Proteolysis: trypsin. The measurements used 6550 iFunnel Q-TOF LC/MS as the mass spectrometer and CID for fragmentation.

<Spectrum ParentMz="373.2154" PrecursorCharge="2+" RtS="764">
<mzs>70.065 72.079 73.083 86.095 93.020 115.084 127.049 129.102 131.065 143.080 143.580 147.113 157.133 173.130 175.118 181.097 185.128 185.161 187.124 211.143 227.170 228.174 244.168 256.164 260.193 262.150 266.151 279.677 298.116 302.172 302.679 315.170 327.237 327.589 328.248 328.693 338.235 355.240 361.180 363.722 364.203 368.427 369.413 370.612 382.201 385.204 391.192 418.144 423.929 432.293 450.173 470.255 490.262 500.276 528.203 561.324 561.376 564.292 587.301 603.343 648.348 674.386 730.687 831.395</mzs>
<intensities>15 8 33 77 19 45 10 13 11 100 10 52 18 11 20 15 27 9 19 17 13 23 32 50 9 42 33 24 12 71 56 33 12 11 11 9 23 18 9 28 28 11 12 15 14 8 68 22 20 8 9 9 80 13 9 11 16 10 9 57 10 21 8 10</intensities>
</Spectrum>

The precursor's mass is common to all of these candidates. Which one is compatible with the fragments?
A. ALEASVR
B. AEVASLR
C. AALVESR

Candidate C: AALVESR.

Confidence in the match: high
Peak annotations: b2 143.080, y4 490.262, immonium L/I 86.095, y5++ 302.172, y3 391.192, y5 603.343, b3 256.164, y2 262.150, precursor-H2O++ 364.203, int(AL) 185.128, a3 228.174, y6 674.386, y1 175.118, int(AL-CO) 157.133, y6-H2O++ 328.693, immonium V 72.079